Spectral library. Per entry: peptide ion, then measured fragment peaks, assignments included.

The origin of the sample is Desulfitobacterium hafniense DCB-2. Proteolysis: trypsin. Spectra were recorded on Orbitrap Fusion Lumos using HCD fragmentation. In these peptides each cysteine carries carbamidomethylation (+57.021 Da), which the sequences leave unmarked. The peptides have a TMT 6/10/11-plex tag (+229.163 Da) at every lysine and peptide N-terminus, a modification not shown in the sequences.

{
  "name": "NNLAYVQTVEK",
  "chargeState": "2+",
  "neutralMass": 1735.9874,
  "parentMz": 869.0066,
  "peaks": [[136.076, 9, "Y immonium"], [173.150, 6], [176.161, 7], [178.249, 4], [178.255, 7], [186.154, 8], [188.161, 8], [212.104, 6], [228.135, 9, "internal-NL"], [230.171, 95, "cleaved tag"], [235.109, 4, "internal-AY"], [235.145, 3], [247.198, 4], [299.173, 5, "internal-NLA"], [311.173, 5, "internal-VQT-H2O"], [316.220, 12, "a(1)"], [329.184, 5, "internal-VQT"], [342.179, 3], [344.215, 41, "b(1)"], [361.242, 4], [376.278, 48, "y(1)"], [387.258, 3], [413.237, 5], [430.264, 31, "a(2)"], [458.259, 84, "b(2)"], [459.242, 6], [487.311, 4, "y(2)-H2O"], [505.321, 35, "y(2)"], [526.322, 7], [543.348, 47, "a(3)"], [554.316, 4, "b(3)-NH3"], [571.343, 72, "b(3)"], [604.390, 16, "y(3)"], [614.385, 14, "a(4)"], [625.354, 10, "b(4)-NH3"], [642.381, 100, "b(4)"], [687.427, 4, "y(4)-H2O"], [705.438, 25, "y(4)"], [760.424, 5], [777.449, 26, "a(5)"], [788.418, 8, "b(5)-NH3"], [805.445, 80, "b(5)"], [815.486, 6, "y(5)-H2O"], [816.471, 10, "y(5)-NH3"], [833.497, 23, "y(5)"], [860.492, 9, "p-NH3^2"], [876.518, 9, "a(6)"], [887.486, 6, "b(6)-NH3"], [904.513, 33, "b(6)"], [921.541, 5], [932.566, 21, "y(6)"], [1004.578, 3, "a(7)"], [1015.544, 3, "b(7)-NH3"], [1032.572, 23, "b(7)"], [1095.630, 21, "y(7)"], [1105.620, 4, "a(8)"], [1115.609, 6, "b(8)-H2O"], [1133.620, 12, "b(8)"], [1166.667, 16, "y(8)"], [1214.680, 4, "b(9)-H2O"], [1232.689, 4, "b(9)"], [1578.877, 7], [1581.885, 4], [1582.878, 4]]
}
Confidence: 99%